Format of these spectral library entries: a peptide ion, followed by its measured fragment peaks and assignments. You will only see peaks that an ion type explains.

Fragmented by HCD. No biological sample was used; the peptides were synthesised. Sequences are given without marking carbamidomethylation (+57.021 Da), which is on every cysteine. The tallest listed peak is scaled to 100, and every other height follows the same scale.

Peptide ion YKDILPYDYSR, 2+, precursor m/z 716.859
136.076	4	Imm-Y
175.119	1	y1
229.118	2	int. DI
244.129	1	int. KD
275.139	4	b2-NH3
292.166	19	b2
342.202	4	int. DIL
357.215	2	int. KDI
389.181	3	b3-H2O
407.193	18	b3
425.215	9	y3
470.298	5	int. KDIL
492.282	5	a4
502.267	2	b4-H2O
503.251	1	b4-NH3
520.277	16	b4
540.240	2	y4
605.366	8	a5
615.349	1	b5-H2O
616.338	1	b5-NH3
633.361	23	b5
635.328	11	y10(2+)
703.303	2	y5
707.857	2	prec-H2O(2+)
783.333	2	y6-NH3
800.357	100	y6
913.442	34	y7
1008.498	2	b8
1026.526	13	y8
1141.553	44	y9
Probability correct: 99%